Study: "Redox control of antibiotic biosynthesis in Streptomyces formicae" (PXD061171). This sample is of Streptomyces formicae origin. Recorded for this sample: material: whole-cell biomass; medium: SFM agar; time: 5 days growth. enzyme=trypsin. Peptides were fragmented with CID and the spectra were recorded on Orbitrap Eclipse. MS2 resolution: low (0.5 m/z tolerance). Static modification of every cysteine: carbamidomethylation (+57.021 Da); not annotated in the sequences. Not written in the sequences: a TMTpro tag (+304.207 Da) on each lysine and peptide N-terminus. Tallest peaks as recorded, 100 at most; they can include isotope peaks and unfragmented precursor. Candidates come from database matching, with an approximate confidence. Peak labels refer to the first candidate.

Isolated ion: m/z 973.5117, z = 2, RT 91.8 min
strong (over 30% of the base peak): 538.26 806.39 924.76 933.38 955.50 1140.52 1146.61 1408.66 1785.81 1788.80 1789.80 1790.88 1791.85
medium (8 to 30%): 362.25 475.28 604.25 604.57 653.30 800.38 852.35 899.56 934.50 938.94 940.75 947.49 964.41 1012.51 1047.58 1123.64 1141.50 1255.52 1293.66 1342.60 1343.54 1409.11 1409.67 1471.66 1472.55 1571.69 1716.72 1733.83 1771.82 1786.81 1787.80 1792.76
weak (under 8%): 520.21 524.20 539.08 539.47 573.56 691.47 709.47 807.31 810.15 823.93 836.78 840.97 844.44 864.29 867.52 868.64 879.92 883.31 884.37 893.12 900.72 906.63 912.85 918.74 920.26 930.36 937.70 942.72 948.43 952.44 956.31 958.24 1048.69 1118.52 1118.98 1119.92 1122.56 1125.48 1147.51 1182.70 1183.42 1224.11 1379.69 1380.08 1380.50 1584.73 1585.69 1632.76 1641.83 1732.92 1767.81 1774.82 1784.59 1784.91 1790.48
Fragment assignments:
mz,ion
538.26,y4
653.30,y5 +D
800.38,y6 +F
899.56,y7 +V
1012.51,y8 +L
1140.52,y9 +Q
1255.52,y10 +D
1342.60,y11 +S
1471.66,y12 +E
1584.73,y13 +I
362.25,b1 +G
475.28,b2 +I
604.25,b3 +E
691.47,b4 +S
806.39,b5 +D
1047.58,b7 +QL
1146.61,b8 +V
1293.66,b9 +F
1408.66,b10 +D
1571.69,b11 +Y
1771.82,b13 +LS
520.21,y4-H2O
1122.56,y9-H2O
1123.64,y9-NH3
964.41,p-H2O++
539.08,y4 iso1
807.31,b5 iso1
900.72,y7 iso1
1048.69,b7 iso1
1141.50,y9 iso1
1147.51,b8 iso1
1343.54,y11 iso1
1472.55,y12 iso1
1585.69,y13 iso1
Candidate peptides:
* GIESDQLVFDYLSR (prob. 99%)
Modified residues: only the fixed ones | Calculated monoisotopic mass: 1945.0117 Da | Precursor mass error: -1.5 ppm | Share of listed intensity explained: 50% | Bond coverage: 12 of 13 | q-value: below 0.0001 | Residues the ladder does not order: L12-S13